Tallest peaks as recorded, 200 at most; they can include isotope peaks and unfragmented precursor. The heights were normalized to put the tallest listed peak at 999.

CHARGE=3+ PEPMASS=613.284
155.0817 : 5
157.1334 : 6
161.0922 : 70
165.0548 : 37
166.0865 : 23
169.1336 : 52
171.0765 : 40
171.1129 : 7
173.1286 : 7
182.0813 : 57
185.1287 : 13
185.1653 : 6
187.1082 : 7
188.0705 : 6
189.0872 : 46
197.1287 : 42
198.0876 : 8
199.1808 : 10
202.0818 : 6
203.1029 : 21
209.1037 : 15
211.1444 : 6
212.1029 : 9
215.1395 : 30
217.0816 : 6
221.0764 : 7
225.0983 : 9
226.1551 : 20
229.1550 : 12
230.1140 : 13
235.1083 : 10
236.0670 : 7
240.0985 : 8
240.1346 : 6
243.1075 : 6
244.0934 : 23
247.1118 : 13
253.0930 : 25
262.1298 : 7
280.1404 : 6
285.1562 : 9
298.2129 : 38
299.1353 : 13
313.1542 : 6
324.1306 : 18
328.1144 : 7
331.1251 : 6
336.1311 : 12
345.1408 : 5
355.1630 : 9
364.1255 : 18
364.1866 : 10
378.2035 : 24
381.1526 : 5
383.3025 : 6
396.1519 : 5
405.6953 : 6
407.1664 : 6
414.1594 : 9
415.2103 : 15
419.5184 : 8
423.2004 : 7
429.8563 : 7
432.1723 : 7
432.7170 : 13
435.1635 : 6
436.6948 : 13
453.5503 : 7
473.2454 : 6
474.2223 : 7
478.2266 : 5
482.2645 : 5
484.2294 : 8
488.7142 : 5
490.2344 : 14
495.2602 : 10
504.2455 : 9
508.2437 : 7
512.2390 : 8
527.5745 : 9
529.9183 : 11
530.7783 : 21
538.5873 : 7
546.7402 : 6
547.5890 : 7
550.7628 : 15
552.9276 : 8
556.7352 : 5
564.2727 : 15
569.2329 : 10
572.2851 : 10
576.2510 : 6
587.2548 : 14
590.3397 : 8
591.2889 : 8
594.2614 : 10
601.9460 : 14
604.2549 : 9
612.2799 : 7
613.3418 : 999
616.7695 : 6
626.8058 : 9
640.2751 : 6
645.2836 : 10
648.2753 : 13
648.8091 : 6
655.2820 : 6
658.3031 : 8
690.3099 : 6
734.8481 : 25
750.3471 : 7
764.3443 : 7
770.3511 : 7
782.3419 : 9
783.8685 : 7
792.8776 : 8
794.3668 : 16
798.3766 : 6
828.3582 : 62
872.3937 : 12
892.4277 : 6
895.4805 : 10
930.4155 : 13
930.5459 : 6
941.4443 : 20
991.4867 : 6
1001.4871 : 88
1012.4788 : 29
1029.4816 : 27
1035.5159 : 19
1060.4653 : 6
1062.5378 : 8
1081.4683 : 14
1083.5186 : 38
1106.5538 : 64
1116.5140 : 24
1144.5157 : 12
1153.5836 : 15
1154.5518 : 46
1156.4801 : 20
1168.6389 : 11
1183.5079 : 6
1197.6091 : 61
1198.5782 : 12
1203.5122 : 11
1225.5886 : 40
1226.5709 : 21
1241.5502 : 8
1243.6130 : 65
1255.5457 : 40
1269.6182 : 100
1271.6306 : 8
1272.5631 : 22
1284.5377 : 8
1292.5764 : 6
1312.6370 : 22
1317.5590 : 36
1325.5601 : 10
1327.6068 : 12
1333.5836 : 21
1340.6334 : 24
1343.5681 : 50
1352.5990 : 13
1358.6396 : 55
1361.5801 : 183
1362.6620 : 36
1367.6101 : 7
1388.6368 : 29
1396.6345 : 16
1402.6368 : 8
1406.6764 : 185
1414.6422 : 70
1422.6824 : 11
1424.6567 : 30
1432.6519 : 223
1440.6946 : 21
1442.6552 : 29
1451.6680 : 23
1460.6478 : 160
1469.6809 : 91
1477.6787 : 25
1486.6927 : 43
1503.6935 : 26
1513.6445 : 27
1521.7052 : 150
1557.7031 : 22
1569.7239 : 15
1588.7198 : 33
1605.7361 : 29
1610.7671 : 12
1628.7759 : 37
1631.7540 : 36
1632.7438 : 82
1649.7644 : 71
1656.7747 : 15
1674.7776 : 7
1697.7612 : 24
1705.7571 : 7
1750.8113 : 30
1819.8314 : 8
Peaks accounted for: -
Best hit: no peptide assigned
Measured neutral mass: 1836.830 Da

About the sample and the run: Origin (species): Caenorhabditis elegans. The sample: strain: syp-4::ha(ie29); gfp::cosa-1(meIs8); genotype: HA-tagged SYP-4, GFP-tagged COSA-1; material: meiotic nuclei from germline; time: young adult (48 hours after L1); medium: peptone-enriched nematode growth medium with E. coli OP50; treatment: bait: anti-HA antibody (SYP-4::HA); extract: anti-HA immunoprecipitation, in-gel digestion. Enzyme: chymotrypsin.